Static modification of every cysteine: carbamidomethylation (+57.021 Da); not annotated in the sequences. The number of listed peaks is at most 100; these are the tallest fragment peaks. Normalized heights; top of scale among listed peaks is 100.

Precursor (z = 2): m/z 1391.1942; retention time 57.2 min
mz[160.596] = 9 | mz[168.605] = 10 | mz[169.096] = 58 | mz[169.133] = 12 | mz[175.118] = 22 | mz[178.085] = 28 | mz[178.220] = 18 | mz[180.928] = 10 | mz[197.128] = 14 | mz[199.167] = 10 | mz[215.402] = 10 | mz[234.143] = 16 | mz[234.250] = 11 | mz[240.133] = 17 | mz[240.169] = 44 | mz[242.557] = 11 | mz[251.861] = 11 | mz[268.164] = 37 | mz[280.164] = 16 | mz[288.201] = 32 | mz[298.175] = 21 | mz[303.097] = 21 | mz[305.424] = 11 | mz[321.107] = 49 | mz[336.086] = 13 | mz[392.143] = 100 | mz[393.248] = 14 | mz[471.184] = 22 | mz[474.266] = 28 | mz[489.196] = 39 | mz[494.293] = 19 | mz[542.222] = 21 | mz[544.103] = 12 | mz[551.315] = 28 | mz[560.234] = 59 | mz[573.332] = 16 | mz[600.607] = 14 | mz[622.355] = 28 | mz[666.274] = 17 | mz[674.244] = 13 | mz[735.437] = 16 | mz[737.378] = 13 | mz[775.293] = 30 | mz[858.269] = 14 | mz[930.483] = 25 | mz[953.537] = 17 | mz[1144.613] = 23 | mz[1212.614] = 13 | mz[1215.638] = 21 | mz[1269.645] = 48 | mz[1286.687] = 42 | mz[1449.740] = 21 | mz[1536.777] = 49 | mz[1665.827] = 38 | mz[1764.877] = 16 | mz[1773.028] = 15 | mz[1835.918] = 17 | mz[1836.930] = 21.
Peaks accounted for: y2 234.143; y4 494.293; y5 551.315; y6 622.355; y7 735.437; y9 953.537; y12 1212.614; y13 1269.645; b2 321.107; b3 392.143; b4 489.196; b5 560.234; b2-H2O 303.097; b4-H2O 471.184; b5-H2O 542.222; a1 178.085; int. APA 240.133; int. PAV 268.164; int. PVT-H2O 280.164; int. PVT 298.175
Best hit: (+42.01)-YDAPAVPVTIQDTVGSGDAFLAGFLSK, probability 40%

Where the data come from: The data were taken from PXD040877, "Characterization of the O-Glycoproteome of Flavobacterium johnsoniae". Source species: Flavobacterium johnsoniae UW101. Protease used: trypsin. The mass spectrometer was Orbitrap Fusion Lumos.